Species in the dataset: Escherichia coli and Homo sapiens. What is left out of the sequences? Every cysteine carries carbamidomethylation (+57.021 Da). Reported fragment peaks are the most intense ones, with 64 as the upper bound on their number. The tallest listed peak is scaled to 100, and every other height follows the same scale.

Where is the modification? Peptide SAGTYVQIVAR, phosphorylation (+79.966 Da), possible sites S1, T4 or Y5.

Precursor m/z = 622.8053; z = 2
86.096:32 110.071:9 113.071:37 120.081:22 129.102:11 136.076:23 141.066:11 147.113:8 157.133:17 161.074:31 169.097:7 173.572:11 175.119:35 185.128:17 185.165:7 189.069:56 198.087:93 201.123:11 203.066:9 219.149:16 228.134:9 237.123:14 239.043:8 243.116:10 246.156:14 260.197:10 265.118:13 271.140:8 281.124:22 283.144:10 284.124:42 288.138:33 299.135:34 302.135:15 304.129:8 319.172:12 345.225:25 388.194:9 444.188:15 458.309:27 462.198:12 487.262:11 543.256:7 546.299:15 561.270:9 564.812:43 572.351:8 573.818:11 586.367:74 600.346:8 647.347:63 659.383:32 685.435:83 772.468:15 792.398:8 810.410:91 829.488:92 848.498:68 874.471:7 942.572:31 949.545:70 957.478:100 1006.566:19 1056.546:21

A fit to b2 at 239.043, y8 at 949.545 and y9 at 1006.566 is obtained with S1 and not with T4. For y7 at 848.498, y8 at 949.545 and y9 at 1006.566, S1 gives a match and placement on Y5 gives none. The location is S1: S(ph)AGTYVQIVAR.

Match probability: 99%
Fragment annotation:
* 86.096 = L/I immonium
* 136.076 = Y immonium
* 141.066 = b2-H3PO4
* 175.119 = y1
* 198.087 = b3-H3PO4
* 239.043 = b2
* 246.156 = y2
* 299.135 = b4-H3PO4
* 345.225 = y3
* 458.309 = y4
* 462.198 = b5-H3PO4
* 561.270 = b6-H3PO4
* 573.818 = precursor-H3PO4^2+
* 586.367 = y5
* 685.435 = y6
* 848.498 = y7
* 949.545 = y8
* 1006.566 = y9